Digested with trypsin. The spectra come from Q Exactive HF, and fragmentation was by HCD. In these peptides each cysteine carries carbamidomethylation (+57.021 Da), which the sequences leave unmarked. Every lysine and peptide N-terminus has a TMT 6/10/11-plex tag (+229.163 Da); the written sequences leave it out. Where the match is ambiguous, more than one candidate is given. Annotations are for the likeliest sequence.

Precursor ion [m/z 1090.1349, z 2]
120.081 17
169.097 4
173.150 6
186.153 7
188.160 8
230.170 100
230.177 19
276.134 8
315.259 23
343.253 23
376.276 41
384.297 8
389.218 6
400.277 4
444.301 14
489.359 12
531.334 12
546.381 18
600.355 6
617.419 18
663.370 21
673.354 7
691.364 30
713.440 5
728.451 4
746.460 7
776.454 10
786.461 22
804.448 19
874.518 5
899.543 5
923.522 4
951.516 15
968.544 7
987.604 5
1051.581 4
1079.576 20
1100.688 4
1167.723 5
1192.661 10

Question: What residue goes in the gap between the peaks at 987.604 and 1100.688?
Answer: They sit 113.084 apart, and that matches leucine or isoleucine (L/I) (residue mass 113.084).

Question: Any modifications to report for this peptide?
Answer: Nope.

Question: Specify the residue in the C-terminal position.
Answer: Lysine, written K.

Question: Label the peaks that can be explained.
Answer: 230.17 tag ion | 376.28 y1 | 691.36 b4 | 343.25 b1 | 315.26 a1 | 663.37 a4 | 1079.58 b7 | 804.45 b5 | 617.42 y4 | 546.38 y3 | 120.08 imm. F | 951.52 b6 | 444.30 b2 | 489.36 y2 | 531.33 b3 | 1192.66 b8 | 776.45 a5 | 276.13 int(FQ) | 746.46 y5 | 673.35 b4-H2O | 389.22 int(IFQ) | 987.60 y7 | 874.52 y6 | 923.52 a6 | 728.45 y5-H2O | 1100.69 y8 | 1051.58 a7

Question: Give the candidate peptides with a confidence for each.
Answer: ITSCIFQLLQEAGIK, 99%